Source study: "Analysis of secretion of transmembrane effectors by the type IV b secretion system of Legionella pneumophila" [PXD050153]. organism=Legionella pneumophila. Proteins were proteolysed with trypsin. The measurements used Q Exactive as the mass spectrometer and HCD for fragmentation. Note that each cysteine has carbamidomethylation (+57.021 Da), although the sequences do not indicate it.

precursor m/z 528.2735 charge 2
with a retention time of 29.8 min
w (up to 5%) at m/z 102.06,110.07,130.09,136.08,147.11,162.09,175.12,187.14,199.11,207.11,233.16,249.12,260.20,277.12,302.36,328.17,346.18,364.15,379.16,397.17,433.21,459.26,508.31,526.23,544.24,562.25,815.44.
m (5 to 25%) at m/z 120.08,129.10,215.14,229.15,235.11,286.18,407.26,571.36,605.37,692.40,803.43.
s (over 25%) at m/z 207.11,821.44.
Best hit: SFESPTFLK (99%)
Precursor error: -1.0 ppm
Bonds covered: 7 of 8
Precursor neutral mass: 1054.532 Da
Assignments:
- 102.06: E immonium
- 120.08: F immonium
- 129.10: y1-18
- 130.09: y1-17
- 147.11: y1
- 199.11: internal-PT
- 207.11: a2
- 235.11: b2
- 249.12: internal-TF
- 260.20: y2
- 277.12: internal-FE
- 328.17: internal-PTF-18
- 346.18: internal-PTF
- 364.15: b3
- 407.26: y3
- 433.21: internal-SPTF
- 459.26: internal-PTFL
- 508.31: y4
- 605.37: y5
- 692.40: y6
- 803.43: y7-18
- 821.44: y7